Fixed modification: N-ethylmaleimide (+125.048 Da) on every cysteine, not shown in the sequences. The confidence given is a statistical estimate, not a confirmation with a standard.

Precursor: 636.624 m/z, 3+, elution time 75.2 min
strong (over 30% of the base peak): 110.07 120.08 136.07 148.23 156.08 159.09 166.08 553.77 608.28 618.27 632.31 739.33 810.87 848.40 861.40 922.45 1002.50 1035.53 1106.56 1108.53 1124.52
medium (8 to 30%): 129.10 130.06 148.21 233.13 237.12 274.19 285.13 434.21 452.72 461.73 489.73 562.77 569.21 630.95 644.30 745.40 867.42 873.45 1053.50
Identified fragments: y1 156.08, y6 739.33, y7 867.42, y7++ 434.21, y8 1053.50, y10++ 644.30, y13++ 810.87, y14++ 861.40, p-NH3+++ 630.95, imm(H) 110.07, imm(F) 120.08, imm(Y) 136.07, imm(W) 159.09
Interpretation: WTGFEAYWKPEDLEH 99%
Mods: none; Calculated monoisotopic mass: 1906.8526 Da; Share of listed intensity explained: 43%; Cleavages seen: 7 of 14; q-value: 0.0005; Measured neutral mass: 1906.850 Da

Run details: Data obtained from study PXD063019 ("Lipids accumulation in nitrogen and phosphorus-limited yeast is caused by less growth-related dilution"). Species in the dataset: Yarrowia lipolytica and Rhodotorula toruloides. Sample details: strain: IFO0880; material: cells; method: label-free data-dependent acquisition, Orbitrap Fusion Lumos. The sample was digested using trypsin. MS/MS fragmentation: HCD.